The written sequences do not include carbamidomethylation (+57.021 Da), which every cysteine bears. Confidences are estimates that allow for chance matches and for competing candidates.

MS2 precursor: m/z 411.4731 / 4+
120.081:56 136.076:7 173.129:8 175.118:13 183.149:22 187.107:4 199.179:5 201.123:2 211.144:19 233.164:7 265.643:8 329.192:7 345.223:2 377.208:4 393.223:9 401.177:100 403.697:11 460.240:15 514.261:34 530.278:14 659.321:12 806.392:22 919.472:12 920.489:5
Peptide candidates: {"REDIPLLFEHFAR": "99%"}
PTMs: none | Elemental formula: C76H115N21O20 | Calculated mass: 1641.8627 Da | Intensity explained: 88% | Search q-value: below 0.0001 | Source protein: C4-dicarboxylate transport transcriptional regulatory protein (dctD-III, Q88N15) | Location: 319-331 | Protein's organism: Pseudomonas putida | Measured neutral mass: 1641.863 Da | Residues the ladder does not order: R1-D3, P5-L6, F11-A12
Annotated peaks: 120.081 [F immonium], 175.118 [y1], 183.149 [int(IP-28)], 211.144 [int(IP)], 265.643 [y4(2+)], 377.208 [y9(3+)], 393.223 [y3], 401.177 [b3], 403.697 [y6(2+)], 460.240 [y7(2+)], 514.261 [b4], 530.278 [y4], 659.321 [y5], 806.392 [y6], 919.472 [y7]

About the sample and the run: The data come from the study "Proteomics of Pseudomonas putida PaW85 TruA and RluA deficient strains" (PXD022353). The sample under study is from Pseudomonas putida KT2440. Enzyme: trypsin. Tandem mass spectra were obtained on LTQ Orbitrap XL.